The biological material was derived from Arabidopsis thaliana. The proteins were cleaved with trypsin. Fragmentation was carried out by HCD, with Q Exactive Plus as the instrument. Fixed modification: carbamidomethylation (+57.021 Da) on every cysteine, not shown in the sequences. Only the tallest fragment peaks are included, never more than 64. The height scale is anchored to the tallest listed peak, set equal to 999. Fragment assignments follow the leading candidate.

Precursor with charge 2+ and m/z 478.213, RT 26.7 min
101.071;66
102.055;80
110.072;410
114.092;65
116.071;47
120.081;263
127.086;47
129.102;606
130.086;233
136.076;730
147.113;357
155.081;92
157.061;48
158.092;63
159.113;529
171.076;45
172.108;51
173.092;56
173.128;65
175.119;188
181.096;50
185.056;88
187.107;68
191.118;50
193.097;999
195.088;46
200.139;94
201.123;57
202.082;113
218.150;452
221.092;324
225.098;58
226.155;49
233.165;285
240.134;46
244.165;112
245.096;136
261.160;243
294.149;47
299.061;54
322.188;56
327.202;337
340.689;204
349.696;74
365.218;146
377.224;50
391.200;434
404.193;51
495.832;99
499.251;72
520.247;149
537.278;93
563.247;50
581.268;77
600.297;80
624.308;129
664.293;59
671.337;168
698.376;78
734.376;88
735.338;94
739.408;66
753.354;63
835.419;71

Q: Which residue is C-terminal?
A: Lysine, written K.

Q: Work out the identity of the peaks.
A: y1 +K = 147.113, y2 +M(+15.99) = 294.149, y3 +P = 391.200, y5 +GD = 563.247, y6 +T = 664.293, y7 +A = 735.338, b2 +GY = 221.092, y1-H2O = 129.102, y1-NH3 = 130.086, y3-CH4SO = 327.202, y5-CH4SO = 499.251, y6-CH4SO = 600.297, y7-CH4SO = 671.337, a2 = 193.097, Imm-Y = 136.076

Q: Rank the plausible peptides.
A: GYATGDPM(+15.99)K (0.99)

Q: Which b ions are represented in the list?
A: b2.

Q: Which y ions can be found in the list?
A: y1, y2, y3, y5, y6 and y7.

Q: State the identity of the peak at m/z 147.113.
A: Assignment for m/z 147.113: y1, i.e. the last residue (K), charge 1+.

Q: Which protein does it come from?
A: Glutathione S-transferase 3, mitochondrial (At1g65820, F4IBL0), residues 109 to 117 (shared; other genes: 4).